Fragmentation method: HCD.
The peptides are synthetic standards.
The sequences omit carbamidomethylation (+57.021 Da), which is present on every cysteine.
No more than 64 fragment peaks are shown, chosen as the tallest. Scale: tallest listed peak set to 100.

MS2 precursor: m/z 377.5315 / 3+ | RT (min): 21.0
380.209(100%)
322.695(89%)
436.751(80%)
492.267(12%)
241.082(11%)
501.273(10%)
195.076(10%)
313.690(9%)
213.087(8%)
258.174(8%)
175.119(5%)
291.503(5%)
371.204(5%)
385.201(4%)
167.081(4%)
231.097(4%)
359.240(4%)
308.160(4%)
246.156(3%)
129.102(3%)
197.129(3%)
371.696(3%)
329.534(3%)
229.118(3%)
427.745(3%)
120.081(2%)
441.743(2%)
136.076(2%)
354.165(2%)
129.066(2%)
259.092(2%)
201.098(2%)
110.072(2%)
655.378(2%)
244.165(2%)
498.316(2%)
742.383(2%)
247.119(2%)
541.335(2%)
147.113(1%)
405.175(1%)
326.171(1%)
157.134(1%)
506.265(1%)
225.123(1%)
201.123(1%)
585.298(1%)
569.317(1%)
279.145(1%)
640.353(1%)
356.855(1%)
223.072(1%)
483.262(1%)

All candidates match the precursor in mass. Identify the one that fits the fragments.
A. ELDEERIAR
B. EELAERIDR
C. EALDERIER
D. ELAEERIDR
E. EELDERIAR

It's E: EELDERIAR. Matched b and y ions per candidate: 6 for A, 5 for B, 2 for C, 2 for D and 9 for E.

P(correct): 0.99
Peaks accounted for: 175.119 y1, 201.123 internal-LD-CO, 229.118 internal-LD, 231.097 a2, 241.082 b2-H2O, 246.156 y2, 258.174 y4(2+), 259.092 b2, 291.503 y7(3+), 313.690 y5-H2O(2+), 322.695 y5(2+), 354.165 b3-H2O, 359.240 y3, 371.204 y6-H2O(2+), 371.696 y6-NH3(2+), 380.209 y6(2+), 427.745 y7-H2O(2+), 436.751 y7(2+), 492.267 y8-H2O(2+), 498.316 y4-NH3, 501.273 y8(2+), 742.383 y6-NH3